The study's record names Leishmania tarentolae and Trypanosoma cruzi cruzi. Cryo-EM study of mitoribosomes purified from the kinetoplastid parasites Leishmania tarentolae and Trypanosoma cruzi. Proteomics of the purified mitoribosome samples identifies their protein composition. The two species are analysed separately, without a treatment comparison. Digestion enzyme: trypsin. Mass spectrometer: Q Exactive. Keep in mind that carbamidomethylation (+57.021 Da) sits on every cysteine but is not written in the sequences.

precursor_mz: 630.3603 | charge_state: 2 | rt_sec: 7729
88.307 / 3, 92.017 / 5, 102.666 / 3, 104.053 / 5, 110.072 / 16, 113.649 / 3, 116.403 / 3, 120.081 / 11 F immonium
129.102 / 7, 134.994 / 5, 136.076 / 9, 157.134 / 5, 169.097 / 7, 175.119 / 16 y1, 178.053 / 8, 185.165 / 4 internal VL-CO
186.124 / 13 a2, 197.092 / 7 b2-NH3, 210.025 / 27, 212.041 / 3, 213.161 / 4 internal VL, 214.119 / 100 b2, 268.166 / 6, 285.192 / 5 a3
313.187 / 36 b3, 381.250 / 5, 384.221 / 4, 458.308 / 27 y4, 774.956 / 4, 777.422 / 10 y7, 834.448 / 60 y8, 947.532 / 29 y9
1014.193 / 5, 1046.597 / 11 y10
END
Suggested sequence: VNVLGFGN(deam)ALVR
Estimated probability: 98%
Monoisotopic mass: 1258.7034 Da | Precursor mass error: +2.1 ppm | Bonds covered: 6 of 11 | Source protein: Uncharacterized protein (LtaPh_1612200, A0A640KCQ4) | Position in protein: 1056-1067 | Species: Leishmania tarentolae | Observed mass: 1258.706 Da | Stretches of unproven order: V1-N2, F6-N8, A9-V11